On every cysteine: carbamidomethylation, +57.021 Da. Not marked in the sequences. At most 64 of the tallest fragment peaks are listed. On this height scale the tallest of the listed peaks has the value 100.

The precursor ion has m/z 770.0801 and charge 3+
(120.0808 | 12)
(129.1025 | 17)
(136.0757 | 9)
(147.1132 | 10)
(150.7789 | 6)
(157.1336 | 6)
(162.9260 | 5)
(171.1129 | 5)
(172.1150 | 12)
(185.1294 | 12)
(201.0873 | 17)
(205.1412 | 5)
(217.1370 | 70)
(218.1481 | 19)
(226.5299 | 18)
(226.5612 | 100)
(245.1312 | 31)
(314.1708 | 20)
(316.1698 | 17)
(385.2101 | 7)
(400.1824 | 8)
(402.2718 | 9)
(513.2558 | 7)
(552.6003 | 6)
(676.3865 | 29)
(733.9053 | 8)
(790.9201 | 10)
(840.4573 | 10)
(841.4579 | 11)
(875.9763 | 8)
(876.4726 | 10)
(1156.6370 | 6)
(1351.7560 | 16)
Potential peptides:
1. MLAELAVNDPVSFKEYVAIAK	0.99
Modifications: none; Matched intensity: 67%; Bond coverage: 10 of 20; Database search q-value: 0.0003; Measured neutral mass: 2307.218 Da; Stretches of unproven order: M1-L2, E4-L5, P10-V17, A18-I19
Matched peaks: 120.0808 imm F, 129.1025 y1-H2O, 136.0757 imm Y, 147.1132 y1, 157.1336 internal LA-CO, 171.1129 internal AV, 185.1294 internal LA, 201.0873 internal AE, 217.1370 a2, 218.1481 y2, 245.1312 b2, 314.1708 internal LAE, 316.1698 b3, 385.2101 internal AELA, 400.1824 internal AVND, 402.2718 y4, 676.3865 y12²⁺, 733.9053 y13²⁺, 790.9201 y14²⁺, 840.4573 y15²⁺, 875.9763 y16²⁺, 876.4726 y16²⁺ M+1, 1351.7560 y12

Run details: The analysed material came from Fervidobacterium changbaicum. Sample conditions: strain: CBS-1; genome: CP026721. Protease: trypsin. The peptides were measured on Orbitrap Exploris 480.